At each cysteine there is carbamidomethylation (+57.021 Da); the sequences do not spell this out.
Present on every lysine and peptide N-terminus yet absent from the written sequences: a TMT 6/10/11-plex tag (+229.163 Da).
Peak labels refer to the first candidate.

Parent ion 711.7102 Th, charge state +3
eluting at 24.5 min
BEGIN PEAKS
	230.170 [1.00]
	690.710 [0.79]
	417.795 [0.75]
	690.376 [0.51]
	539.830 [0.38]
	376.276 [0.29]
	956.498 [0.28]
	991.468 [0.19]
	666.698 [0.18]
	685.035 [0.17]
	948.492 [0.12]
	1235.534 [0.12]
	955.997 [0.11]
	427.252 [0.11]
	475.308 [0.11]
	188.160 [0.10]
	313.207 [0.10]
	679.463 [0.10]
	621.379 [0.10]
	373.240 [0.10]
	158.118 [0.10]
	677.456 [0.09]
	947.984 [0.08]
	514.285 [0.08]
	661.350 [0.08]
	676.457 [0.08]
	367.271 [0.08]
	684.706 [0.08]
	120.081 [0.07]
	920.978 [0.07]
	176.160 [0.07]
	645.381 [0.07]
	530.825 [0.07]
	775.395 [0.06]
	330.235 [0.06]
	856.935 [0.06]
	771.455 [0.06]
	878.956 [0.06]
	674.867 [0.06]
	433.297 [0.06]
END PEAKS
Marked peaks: 376.276 [y1 +K]; 367.271 [y2++ +K]; 417.795 [y3++ +T]; 475.308 [y4++ +D]; 539.830 [y5++ +E]; 878.956 [y11++]; 530.825 [y5-H2O++]; 427.252 [b2-CH4SO]; 514.285 [b3-CH4SO]; 661.350 [b4-CH4SO]; 775.395 [b5-CH4SO]; 991.468 [b7-CH4SO]; 1235.534 [b9-CH4SO]; 690.376 [precursor-CH4SO+++]; 120.081 [imm. F]; 230.170 [whole tag]; 690.710 [precursor-CH4SO+++ isotope]
Top candidate: M(ox)NSFNTDEDTKK, 0.99
Formula: C82[13C]12H152N19[15N]3O31S
Calculated monoisotopic mass: 2132.1028 Da
Mass error: +2.8 ppm
Share of listed intensity explained: 67%
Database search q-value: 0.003
Residues the ladder does not order: N2-D7

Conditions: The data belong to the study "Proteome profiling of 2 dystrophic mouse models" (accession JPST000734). Source species: Mus musculus. Experimental condition: strain: C57BL/6 background; material: tibialis anterior muscle; health: mixed: healthy and Duchenne muscular dystrophy models; time: 80 weeks of age; multiplexed genotypes: wild type, mdx, mdx52 (3 mice each); fraction: IEF fraction 59. Protease used: trypsin. Acquired on Q Exactive with HCD.